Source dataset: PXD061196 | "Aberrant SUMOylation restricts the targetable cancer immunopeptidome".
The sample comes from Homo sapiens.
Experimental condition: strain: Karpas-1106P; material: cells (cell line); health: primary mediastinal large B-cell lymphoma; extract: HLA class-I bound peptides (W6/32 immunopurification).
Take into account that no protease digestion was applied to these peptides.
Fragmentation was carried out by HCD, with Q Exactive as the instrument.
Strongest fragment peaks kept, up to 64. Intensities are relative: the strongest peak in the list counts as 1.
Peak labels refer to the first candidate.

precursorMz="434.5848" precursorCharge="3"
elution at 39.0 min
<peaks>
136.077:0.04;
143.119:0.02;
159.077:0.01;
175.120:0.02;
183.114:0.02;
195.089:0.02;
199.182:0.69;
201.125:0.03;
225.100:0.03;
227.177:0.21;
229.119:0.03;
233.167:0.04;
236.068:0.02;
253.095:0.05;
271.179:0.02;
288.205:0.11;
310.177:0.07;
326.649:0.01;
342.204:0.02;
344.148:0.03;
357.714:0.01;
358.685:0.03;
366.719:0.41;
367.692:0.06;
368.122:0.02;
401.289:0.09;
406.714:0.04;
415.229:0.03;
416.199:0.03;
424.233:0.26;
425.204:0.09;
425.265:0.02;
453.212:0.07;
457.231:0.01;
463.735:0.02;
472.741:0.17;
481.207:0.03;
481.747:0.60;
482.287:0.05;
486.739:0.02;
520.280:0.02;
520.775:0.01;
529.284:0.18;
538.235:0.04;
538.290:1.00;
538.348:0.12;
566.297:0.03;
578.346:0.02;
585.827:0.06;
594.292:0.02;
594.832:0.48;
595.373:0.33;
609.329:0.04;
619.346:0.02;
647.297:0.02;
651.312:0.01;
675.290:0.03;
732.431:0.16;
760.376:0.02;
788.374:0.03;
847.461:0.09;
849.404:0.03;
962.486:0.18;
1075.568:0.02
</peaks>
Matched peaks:
288.205  y2 +RI
401.289  y3 +I
538.348  y4 +H
595.373  y5 +G
732.431  y6 +H
366.719  y6 2+
847.461  y7 +D
424.233  y7 2+
962.486  y8 +D
481.747  y8 2+
1075.568  y9 +L
538.290  y9 2+
594.832  y10 2+ +L
227.177  b2 +IL
585.827  b10 2+
271.179  y2-NH3
578.346  y5-NH3
415.229  y7-H2O 2+
472.741  y8-H2O 2+
529.284  y9-H2O 2+
199.182  a2
195.089  HG internal
201.125  LD-CO internal
225.100  DH-CO internal
229.119  LD internal
253.095  DH internal
342.204  LLD internal
344.148  LDD internal
368.122  DDH internal
457.231  LLDD internal
481.207  LDDH internal
Ranked matches:
* ILLDDHGHIRI (99%)
Intensity explained: 84%; Bonds covered: 10 of 10; Protein match: G protein-coupled receptor kinase 6 (GRK6, P43250); Residues: 317-327; Precursor neutral mass: 1300.733 Da; Order taken from the database: none